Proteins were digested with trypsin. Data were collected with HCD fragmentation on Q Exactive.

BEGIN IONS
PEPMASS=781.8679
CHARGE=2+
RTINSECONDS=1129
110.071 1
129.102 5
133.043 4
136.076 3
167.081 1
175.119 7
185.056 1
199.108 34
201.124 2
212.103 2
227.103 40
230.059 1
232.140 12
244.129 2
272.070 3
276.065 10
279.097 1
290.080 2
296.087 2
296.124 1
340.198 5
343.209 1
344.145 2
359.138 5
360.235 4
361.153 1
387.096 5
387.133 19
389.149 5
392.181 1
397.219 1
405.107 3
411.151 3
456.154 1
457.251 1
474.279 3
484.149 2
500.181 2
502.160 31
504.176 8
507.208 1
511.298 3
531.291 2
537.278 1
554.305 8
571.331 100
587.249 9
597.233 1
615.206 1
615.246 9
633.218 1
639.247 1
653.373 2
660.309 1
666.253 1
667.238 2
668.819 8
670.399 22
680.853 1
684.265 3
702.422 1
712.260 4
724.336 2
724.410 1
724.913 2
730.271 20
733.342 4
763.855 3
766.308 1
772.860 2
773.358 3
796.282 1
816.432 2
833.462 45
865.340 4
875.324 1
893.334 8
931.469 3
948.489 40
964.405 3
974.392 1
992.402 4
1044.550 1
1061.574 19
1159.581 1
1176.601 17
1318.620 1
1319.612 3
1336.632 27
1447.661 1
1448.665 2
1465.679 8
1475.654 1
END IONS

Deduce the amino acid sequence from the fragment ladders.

Since the precursor at m/z 781.8679 has charge 2+, its neutral mass is 1561.721 Da.

y series, read from the C-terminus, beginning at water plus a proton (19.018):
y1 175.119: +156.101 = R
y2 232.140: +57.021 = G
y3 360.235: +128.095 = K
y4 474.279: +114.044 = N
y5 571.331: +97.052 = P
y6 670.399: +99.068 = V
y7 833.462: +163.063 = Y
y8 948.489: +115.027 = D
y9 1061.574: +113.085 = L/I
y10 1176.601: +115.027 = D
y11 1336.632: +160.031 = C(+57.02)
y12 1465.679: +129.047 = E
Last y ion to whole peptide (MH+): 97.05 = P

b series, read from the N-terminus, beginning at a proton (1.007):
b2 227.103: +226.096 = a gap that fits E + P (order open)
b3 387.133: +160.030 = C(+57.02)
b4 502.160: +115.027 = D
b5 615.246: +113.086 = L/I
b6 730.271: +115.025 = D
b7 893.334: +163.063 = Y
b8 992.402: +99.068 = V

PEC[Carbamidomethyl]DLDYVPNKGR matches; calculated mass 1561.719 Da. The masses do not tell L from I, so that choice is not read from the ladders.

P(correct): 99%
Annotation:
133.043: C(cam) immonium
136.076: Y immonium
175.119: y(1)
199.108: a(2)
212.103: int. PN
227.103: b(2)
232.140: y(2)
272.070: int. EC[Carbamidomethyl]-H2O
276.065: int. C[Carbamidomethyl]D
279.097: int. DY
290.080: int. EC[Carbamidomethyl]
340.198: int. PNK
343.209: y(3)-NH3
344.145: int. DLD
359.138: a(3)
360.235: y(3)
387.096: int. EC[Carbamidomethyl]D-H2O
387.133: b(3)
389.149: int. C[Carbamidomethyl]DL
392.181: int. LDY
397.219: int. PNKG
405.107: int. EC[Carbamidomethyl]D
457.251: y(4)-NH3
474.279: y(4)
484.149: b(4)-H2O
502.160: b(4)
504.176: int. C[Carbamidomethyl]DLD
507.208: int. DLDY
531.291: y(9)²⁺
554.305: y(5)-NH3
571.331: y(5)
587.249: a(5)
597.233: b(5)-H2O
615.246: b(5)
653.373: y(6)-NH3
660.309: y(11)-NH3²⁺
668.819: y(11)²⁺
670.399: y(6)
712.260: b(6)-H2O
724.336: y(12)-H2O²⁺
730.271: b(6)
733.342: y(12)²⁺
772.860: precursor-H2O²⁺
773.358: precursor-NH3²⁺
816.432: y(7)-NH3
833.462: y(7)
865.340: a(7)
875.324: b(7)-H2O
893.334: b(7)
931.469: y(8)-NH3
948.489: y(8)
964.405: a(8)
974.392: b(8)-H2O
992.402: b(8)
1044.550: y(9)-NH3
1061.574: y(9)
1159.581: y(10)-NH3
1176.601: y(10)
1318.620: y(11)-H2O
1319.612: y(11)-NH3
1336.632: y(11)
1447.661: y(12)-H2O
1448.665: y(12)-H2O+i
1465.679: y(12)